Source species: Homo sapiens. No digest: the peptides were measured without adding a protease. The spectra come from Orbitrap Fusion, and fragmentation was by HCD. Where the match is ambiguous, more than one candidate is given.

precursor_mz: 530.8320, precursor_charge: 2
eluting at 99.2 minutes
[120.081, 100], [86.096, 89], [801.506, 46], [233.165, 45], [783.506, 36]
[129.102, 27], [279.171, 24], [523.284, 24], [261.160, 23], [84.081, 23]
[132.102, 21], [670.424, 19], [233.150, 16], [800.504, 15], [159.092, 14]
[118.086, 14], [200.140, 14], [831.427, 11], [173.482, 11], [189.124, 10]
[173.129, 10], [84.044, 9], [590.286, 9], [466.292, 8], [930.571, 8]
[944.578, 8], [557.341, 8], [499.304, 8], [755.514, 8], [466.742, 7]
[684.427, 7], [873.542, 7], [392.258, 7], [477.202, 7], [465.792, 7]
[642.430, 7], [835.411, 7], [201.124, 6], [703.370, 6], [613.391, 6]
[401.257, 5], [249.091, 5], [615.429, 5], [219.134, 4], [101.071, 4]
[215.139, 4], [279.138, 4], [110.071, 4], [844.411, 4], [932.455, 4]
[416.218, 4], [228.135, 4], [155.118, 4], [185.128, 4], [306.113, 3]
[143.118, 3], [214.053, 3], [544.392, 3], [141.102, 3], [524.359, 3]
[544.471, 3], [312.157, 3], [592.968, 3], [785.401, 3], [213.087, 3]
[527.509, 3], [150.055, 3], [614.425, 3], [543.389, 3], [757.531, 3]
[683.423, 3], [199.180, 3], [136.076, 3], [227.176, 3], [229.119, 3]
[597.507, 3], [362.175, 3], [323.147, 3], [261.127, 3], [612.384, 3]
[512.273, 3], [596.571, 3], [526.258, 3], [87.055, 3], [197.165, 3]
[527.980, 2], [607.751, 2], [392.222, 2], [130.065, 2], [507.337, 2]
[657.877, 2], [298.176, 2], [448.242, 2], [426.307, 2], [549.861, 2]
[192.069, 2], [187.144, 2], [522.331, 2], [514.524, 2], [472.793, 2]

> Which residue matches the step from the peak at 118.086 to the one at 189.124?
A residue mass of 71.037, that of alanine (A), matches the observed gap of 71.038.

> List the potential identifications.
FIWAKILAV
Probability: 90%

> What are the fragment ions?
118.086	y1
189.124	y2
543.389	y5
614.425	y6
800.504	y7
261.160	b2
233.165	a2
426.307	AKIL internal
499.304	IWAK internal
84.081	immonium K-NH3
86.096	immonium L/I
120.081	immonium F
159.092	immonium W

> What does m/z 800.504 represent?
Ion: y7. m/z: 800.504. Corresponds to the last 7 residues (WAKILAV), charge 1+.

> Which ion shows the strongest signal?
The signal at m/z 120.081 is annotated immonium F: the immonium ion of phenylalanine.

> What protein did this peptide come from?
Regulatory-associated protein of mTOR (RPTOR, Q8N122), residues 493 to 501.